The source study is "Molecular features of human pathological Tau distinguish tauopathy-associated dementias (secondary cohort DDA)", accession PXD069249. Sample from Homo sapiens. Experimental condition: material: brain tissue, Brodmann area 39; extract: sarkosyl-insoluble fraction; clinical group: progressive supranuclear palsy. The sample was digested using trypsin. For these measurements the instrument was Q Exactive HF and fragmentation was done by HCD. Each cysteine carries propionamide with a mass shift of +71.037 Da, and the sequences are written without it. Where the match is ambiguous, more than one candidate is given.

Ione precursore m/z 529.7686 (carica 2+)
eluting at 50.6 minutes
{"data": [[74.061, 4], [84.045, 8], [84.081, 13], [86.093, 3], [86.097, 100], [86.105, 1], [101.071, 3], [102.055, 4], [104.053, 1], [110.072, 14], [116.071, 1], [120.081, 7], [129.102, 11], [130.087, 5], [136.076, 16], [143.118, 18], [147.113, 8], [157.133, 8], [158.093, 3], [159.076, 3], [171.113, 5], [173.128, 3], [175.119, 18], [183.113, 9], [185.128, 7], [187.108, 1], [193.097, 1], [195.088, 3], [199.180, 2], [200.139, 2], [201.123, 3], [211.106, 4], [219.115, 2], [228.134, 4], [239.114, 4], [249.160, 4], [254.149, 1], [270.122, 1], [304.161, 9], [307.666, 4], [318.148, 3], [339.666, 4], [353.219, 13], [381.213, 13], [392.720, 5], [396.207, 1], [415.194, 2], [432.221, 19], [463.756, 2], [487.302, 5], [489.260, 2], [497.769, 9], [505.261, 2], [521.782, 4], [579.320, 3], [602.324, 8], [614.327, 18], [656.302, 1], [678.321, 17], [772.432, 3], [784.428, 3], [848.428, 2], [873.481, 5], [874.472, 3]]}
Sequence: (pyro)-QVGLM(ox)VQER
How sure: firm, 99%
Error: +0.0 ppm | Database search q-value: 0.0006 | Protein match: Alpha-aminoadipic semialdehyde dehydrogenase (ALDH7A1, P49419) | Protein positions: 281-289 | Neutral mass: 1057.523 Da | Residues whose order the peaks leave open: Q1-V2, M5-V6
Assignments:
175.119: y1
304.161: y2
432.221: y3
678.321: y5
339.666: y5^2
396.207: y6^2
848.428: y7
211.106: b2
381.213: b4
158.093: y1-NH3
415.194: y3-NH3
614.327: y5-CH4SO
307.666: y5-CH4SO^2
784.428: y7-CH4SO
193.097: b2-H2O
84.045: a1
183.113: a2
353.219: a4
497.769: precursor-CH4SO^2
143.118: int GL-CO
171.113: int GL
200.139: int VQ-CO
228.134: int VQ
318.148: int GLM(ox)
86.097: imm. L/I
101.071: imm. Q
102.055: imm. E
104.053: imm. M